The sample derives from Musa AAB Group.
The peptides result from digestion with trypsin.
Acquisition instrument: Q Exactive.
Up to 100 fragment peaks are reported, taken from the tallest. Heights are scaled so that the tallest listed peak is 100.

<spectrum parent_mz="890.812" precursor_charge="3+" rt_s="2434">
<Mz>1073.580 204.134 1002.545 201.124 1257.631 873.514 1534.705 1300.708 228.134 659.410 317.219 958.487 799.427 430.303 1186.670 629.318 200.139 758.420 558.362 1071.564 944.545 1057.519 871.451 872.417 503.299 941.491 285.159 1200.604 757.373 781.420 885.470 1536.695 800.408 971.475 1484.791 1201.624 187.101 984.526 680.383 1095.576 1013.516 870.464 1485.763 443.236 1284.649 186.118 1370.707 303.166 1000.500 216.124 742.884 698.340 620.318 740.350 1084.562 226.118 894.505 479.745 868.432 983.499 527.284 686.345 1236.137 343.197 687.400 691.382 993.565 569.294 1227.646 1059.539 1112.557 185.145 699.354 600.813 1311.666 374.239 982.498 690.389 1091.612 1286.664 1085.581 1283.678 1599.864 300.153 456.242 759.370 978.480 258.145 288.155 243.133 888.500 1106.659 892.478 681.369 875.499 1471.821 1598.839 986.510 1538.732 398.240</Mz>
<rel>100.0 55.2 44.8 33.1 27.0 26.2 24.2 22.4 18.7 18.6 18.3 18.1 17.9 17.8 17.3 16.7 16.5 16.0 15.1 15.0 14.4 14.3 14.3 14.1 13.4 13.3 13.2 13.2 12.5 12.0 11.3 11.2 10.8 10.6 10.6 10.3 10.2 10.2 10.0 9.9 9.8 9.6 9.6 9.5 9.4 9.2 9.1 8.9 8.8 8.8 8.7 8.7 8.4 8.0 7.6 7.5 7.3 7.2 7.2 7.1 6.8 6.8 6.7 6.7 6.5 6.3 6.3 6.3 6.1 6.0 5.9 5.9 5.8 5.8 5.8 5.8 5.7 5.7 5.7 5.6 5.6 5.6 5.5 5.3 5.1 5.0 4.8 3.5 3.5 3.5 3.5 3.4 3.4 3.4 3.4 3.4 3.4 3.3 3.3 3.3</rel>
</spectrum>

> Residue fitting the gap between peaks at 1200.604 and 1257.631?
The residue mass of glycine (G) is 57.021, which matches the gap of 57.027.

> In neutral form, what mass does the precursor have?
First m/z − 1.00728, then × 3: 2669.414 Da.

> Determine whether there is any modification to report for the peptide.
None.

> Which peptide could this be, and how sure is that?
TVSSKPQTEIEGLNIAEDVTQLIGK - high

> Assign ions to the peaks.
204.13 y2; 317.22 y3; 430.30 y4; 558.36 y5; 659.41 y6; 873.51 y8; 1002.55 y9; 1073.58 y10; 1186.67 y11; 1300.71 y12; 1599.86 y15; 1084.56 y20²⁺; 201.12 b2; 288.16 b3; 958.49 b9; 479.75 b9²⁺; 1071.56 b10; 1200.60 b11; 600.81 b11²⁺; 1257.63 b12; 629.32 b12²⁺; 1370.71 b13; 742.88 b14²⁺; 799.43 b15²⁺; 984.53 y9-H2O; 1283.68 y12-NH3; 527.28 b10-H2O²⁺; 620.32 b12-H2O²⁺; 1112.56 b21-NH3²⁺; 226.12 internal-PQ; 243.13 internal-EI; 300.15 internal-IEG; 303.17 internal-SSK; 343.20 internal-TQL; 398.24 internal-GLNI; 569.29 internal-PQTEI; 698.34 internal-PQTEIE
Likely also present: NLKPVNEGGGEPPHSSLGWAIDTDFGSLEALVQK [z=4] - 228.13 b2; 374.24 y3; 687.40 y6; 944.55 y9; 1091.61 y10